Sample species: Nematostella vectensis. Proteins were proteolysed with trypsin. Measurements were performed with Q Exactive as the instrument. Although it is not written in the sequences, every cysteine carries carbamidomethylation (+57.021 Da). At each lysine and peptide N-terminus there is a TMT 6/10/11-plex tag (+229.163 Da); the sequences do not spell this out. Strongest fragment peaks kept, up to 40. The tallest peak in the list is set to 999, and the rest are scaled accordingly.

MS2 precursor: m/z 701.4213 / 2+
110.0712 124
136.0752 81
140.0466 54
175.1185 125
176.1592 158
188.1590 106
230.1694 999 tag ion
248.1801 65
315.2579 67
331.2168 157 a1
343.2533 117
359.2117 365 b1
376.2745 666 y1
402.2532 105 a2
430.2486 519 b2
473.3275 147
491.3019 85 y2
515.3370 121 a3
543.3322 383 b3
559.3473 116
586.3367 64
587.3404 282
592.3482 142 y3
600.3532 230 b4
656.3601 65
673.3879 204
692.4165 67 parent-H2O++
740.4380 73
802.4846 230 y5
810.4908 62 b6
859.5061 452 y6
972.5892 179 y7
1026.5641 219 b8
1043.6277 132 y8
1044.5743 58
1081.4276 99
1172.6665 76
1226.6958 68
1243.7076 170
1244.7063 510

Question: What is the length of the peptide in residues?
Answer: Number of residues: 9.

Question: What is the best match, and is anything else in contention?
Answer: EALGPLTDK
Probability: 0.99

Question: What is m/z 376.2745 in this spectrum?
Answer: m/z 376.2745 is y1: the last residue (K), charge 1+.

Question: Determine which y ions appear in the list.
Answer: y1, y2, y3, y5, y6, y7 and y8.

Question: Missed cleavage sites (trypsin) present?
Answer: No, none.